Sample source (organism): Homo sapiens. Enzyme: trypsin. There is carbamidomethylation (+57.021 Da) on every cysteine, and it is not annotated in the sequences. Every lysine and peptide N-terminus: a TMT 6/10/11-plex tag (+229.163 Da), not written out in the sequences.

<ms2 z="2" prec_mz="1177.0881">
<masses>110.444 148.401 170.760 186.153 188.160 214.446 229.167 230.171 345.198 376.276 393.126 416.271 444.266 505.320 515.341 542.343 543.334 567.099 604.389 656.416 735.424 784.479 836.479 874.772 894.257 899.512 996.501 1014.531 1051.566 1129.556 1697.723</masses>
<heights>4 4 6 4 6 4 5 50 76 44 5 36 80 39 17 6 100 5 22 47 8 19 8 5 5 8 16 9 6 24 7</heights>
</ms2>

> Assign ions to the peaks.
376.276  y1
505.320  y2
604.389  y3
735.424  y4
836.479  y5
996.501  y6
345.198  b1
444.266  b2
543.334  b3
656.416  b4
784.479  b5
899.512  b6
1014.531  b7
1129.556  b8
416.271  a2
515.341  a3
393.126  int(CTM)
230.171  intact tag

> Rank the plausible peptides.
DVVIQDDDVECTMVEK
Posterior probability: 99%

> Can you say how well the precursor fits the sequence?
Compared with the calculated m/z (1177.0870), the error amounts to +0.9 ppm.

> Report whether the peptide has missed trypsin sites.
None were missed.